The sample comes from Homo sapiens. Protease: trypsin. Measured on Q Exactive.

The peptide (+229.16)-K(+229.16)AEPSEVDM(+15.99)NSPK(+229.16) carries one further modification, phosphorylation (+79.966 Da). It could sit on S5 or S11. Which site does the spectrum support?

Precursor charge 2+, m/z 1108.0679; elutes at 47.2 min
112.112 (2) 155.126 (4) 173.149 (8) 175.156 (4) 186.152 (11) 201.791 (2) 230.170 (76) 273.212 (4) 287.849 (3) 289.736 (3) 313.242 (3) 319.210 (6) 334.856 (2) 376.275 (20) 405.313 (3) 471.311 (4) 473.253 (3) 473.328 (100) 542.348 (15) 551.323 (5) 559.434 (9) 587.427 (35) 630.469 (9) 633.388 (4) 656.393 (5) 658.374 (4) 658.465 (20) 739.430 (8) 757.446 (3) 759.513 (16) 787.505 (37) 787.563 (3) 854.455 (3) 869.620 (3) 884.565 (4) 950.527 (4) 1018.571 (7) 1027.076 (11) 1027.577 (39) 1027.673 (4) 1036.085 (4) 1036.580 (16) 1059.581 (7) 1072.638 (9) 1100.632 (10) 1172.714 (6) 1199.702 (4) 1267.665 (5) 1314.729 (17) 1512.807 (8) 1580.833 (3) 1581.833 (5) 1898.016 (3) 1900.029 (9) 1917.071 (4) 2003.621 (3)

Compatible with b6+ at 1100.632, b7+ at 1199.702 and b8+ at 1314.729: S11. Not compatible: S5. site: S11 | peptide: (+229.16)-K(+229.16)AEPSEVDM(+15.99)NS(+79.97)PK(+229.16).

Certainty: confident
Fragment matches: tag ion 230.170; y1+ 376.275; y2+ 473.328; y3-H3PO4+ 542.348; a1+ 559.434; b1+ 587.427; a2+ 630.469; y4-H3PO4+ 656.393; b2+ 658.465; a3+ 759.513; b3+ 787.505; b4+ 884.565; a6+ 1072.638; b6+ 1100.632; b7+ 1199.702; b8+ 1314.729